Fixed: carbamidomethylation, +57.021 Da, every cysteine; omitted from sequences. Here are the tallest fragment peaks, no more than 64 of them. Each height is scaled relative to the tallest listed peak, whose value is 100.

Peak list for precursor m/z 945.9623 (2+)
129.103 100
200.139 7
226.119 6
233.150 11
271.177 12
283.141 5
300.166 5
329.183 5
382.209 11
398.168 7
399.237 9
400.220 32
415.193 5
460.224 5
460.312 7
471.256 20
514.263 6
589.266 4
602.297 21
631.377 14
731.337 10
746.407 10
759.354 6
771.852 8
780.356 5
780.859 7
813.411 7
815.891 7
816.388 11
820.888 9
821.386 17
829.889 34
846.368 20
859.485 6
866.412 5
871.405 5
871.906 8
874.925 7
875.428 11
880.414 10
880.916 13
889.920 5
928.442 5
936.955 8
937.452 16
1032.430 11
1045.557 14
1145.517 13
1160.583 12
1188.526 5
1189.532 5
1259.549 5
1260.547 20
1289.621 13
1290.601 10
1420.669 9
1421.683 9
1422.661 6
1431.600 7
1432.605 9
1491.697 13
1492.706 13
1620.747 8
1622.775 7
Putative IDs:
* AAKEAMEDGEIDGNKVTL, 99%
Modified residues: none
Calculated mass: 1889.9041 Da
Bonds covered: 14 of 17
Protein: Nucleolin (NCL, P19338)
Position in protein: 625-642
Measured neutral mass: 1889.910 Da
Residues the ladder does not order: G9-E10, G13-N14
Matched peaks: y2 +TL at 233.15 | y4 +KV at 460.31 | y6 +GN at 631.38 | y7 +D at 746.41 | y8 +I at 859.49 | y10 +GE at 1045.56 | y11 +D at 1160.58 | y12 +E at 1289.62 | y13 +M at 1420.67 | y14 +A at 1491.70 | y15 +E at 1620.75 | y16^2+ +K at 874.93 | b3 +AAK at 271.18 | b4 +E at 400.22 | b5 +A at 471.26 | b6 +M at 602.30 | b7 +E at 731.34 | b8 +D at 846.37 | b10 +GE at 1032.43 | b11 +I at 1145.52 | b12 +D at 1260.55 | b14 +GN at 1431.60 | b15^2+ +K at 780.36 | b16^2+ +V at 829.89 | b17^2+ +T at 880.41 | y16-NH3^2+ at 866.41 | b4-H2O at 382.21 | b16-H2O^2+ at 820.89 | b17-H2O^2+ at 871.41 | b17-NH3^2+ at 871.91 | precursor-H2O^2+ at 936.96 | precursor-NH3^2+ at 937.45 | internal AK at 200.14 | internal GNK at 300.17 | internal AKE at 329.18 | internal GNKV at 399.24 | internal DGNK at 415.19 | internal KEAM at 460.22 | b15^2+ isotope at 780.86 | b16-H2O^2+ isotope at 821.39 | y16^2+ isotope at 875.43 | b17^2+ isotope at 880.92 | y13 isotope at 1421.68 | b14 isotope at 1432.61 | y14 isotope at 1492.71

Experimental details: The sample was prepared from Homo sapiens. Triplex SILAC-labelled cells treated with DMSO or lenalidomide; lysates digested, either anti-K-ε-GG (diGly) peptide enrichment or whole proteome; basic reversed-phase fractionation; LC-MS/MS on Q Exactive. The method of fragmentation was HCD.